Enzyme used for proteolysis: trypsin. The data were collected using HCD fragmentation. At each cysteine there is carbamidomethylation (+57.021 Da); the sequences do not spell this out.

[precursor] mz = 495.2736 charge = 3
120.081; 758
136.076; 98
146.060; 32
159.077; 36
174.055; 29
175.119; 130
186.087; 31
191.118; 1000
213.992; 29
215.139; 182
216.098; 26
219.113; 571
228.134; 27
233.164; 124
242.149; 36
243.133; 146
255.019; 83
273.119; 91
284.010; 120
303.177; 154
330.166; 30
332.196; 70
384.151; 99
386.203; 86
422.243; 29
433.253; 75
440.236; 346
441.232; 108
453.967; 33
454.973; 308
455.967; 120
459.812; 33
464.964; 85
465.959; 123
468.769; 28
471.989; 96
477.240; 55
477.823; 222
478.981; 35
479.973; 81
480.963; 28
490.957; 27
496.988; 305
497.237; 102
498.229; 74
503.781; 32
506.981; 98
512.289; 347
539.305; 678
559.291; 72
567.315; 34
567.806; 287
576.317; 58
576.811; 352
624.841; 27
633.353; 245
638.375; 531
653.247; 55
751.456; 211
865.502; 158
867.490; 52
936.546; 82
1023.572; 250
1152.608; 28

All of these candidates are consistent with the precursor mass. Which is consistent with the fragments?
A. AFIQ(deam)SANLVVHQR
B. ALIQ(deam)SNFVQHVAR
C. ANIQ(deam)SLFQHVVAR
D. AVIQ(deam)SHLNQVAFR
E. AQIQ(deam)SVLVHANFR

AFIQ(deam)SANLVVHQR, choice A. Per candidate, the matched b and y ions number 17 for A, 1 for B, 2 for C, 1 for D and 1 for E.

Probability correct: 0.99
Assigned peaks:
- y1 +R, 175.119
- y2 +Q, 303.177
- y3 +H, 440.236
- y4 +V, 539.305
- y5 +V, 638.375
- y6 +L, 751.456
- y7 +N, 865.502
- y7 2+, 433.253
- y8 +A, 936.546
- y8 2+, 468.769
- y9 +S, 1023.572
- y9 2+, 512.289
- y10 +Q(deam), 1152.608
- y10 2+, 576.811
- y11 2+ +I, 633.353
- b2 +AF, 219.113
- b3 +I, 332.196
- y9-NH3 2+, 503.781
- y10-H2O 2+, 567.806
- y11-NH3 2+, 624.841
- a2, 191.118
- int(SA), 159.077
- int(AN), 186.087
- int(IQ(deam)-CO), 215.139
- int(NL), 228.134
- int(IQ(deam)), 243.133
- int(SAN), 273.119
- int(IQ(deam)S), 330.166
- int(SANL), 386.203
- imm F, 120.081